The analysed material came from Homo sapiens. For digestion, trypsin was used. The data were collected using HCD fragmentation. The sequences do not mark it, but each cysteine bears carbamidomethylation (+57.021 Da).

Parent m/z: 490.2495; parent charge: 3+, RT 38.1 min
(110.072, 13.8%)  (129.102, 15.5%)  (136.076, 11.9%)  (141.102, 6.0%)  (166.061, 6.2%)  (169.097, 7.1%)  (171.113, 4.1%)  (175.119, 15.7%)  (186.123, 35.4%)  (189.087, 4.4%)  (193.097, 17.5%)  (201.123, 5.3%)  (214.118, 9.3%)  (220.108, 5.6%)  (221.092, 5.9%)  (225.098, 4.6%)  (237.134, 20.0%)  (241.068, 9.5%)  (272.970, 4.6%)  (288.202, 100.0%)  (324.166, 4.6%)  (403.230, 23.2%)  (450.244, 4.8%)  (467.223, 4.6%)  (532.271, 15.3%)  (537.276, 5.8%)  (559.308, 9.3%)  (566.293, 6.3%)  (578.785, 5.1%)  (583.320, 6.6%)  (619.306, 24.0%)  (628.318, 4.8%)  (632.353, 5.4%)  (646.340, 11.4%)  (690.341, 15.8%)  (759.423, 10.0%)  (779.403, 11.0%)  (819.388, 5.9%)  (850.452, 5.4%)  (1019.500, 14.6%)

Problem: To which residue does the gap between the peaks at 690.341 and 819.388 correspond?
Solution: A difference of 129.047 is observed; it matches glutamate (E), residue mass 129.043.

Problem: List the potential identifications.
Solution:
#1 NVVHSLEASEN[+0.9840]IR - 0.99

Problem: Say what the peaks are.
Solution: 110.072 (Imm-H), 175.119 (y1+), 186.123 (a2+), 201.123 (SL internal), 214.118 (b2+), 225.098 (HS internal), 237.134 (VH internal), 288.202 (y2+), 324.166 (VHS internal), 403.230 (y3+), 450.244 (b4+), 467.223 (HSLE internal), 532.271 (y4+), 537.276 (b5+), 578.785 (y10++), 619.306 (y5+), 628.318 (y11++), 632.353 (b6-H2O+), 690.341 (y6+), 779.403 (b7+), 819.388 (y7+), 850.452 (b8+), 1019.500 (y9+)